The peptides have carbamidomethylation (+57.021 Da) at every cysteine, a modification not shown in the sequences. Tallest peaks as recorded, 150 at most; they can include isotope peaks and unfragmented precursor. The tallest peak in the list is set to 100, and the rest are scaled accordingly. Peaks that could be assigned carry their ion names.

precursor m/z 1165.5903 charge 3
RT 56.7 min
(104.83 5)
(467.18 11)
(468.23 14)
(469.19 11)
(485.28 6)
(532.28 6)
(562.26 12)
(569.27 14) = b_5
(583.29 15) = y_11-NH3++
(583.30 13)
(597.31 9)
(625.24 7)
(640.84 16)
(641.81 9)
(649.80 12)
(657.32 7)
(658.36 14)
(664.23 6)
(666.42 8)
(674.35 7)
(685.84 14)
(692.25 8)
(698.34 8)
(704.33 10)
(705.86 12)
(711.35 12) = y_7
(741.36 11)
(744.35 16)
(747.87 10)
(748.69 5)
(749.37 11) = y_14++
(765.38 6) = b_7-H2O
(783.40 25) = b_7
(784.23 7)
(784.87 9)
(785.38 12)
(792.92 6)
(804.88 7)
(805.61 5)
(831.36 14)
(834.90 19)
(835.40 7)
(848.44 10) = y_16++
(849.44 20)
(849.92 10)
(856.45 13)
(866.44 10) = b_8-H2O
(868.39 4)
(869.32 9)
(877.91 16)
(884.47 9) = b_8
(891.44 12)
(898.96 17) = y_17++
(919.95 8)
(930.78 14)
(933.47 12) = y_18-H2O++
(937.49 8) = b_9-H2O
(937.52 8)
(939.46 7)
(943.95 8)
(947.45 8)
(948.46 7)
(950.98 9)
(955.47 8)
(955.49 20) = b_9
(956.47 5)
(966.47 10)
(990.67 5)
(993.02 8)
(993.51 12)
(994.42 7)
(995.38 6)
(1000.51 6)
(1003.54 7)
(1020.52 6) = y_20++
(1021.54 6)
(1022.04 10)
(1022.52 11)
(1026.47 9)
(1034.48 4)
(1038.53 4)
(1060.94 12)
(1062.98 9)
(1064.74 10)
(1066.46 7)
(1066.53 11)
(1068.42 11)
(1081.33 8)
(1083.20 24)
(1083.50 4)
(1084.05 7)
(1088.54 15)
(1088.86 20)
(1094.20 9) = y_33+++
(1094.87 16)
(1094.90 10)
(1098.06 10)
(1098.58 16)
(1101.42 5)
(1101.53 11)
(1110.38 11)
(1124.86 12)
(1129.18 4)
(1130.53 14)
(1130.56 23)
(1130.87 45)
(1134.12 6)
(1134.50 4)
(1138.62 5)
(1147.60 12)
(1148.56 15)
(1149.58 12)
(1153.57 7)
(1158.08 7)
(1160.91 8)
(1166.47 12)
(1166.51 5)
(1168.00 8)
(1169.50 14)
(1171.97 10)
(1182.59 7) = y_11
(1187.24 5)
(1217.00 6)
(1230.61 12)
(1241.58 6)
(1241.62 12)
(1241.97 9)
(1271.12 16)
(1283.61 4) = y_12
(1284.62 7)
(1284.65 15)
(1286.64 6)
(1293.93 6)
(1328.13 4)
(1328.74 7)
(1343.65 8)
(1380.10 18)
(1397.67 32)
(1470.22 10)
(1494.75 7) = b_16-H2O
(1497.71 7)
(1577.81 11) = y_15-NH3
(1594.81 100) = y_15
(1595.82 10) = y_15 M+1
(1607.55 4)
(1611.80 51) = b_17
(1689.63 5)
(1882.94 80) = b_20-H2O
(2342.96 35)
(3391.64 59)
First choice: TIPCPTITAPSASASGVSTTPTITWDAVTAATGYK, good, 90%
Calculated monoisotopic mass: 3493.7287 Da
Intensity explained: 25%
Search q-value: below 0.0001
Protein: Fibronectin type III domain-containing protein (D1632_13490, A0A3M7L8R7)
Residues: 296-330
Residues whose order the peaks leave open: T1-I2, P3-P5, T6-I7, P10-S15, G16-V17, T22-I23, W25-V28, T29-K35

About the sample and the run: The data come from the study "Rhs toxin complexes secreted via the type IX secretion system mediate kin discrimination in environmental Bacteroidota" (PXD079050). The sample was taken from Chryseobacterium nematophagum. Recorded for this sample: material: culture supernatant (secreted proteins); genotype: wild type; time: overnight culture; extract: TCA precipitation. The proteins were cleaved with trypsin. These spectra were measured on timsTOF HT.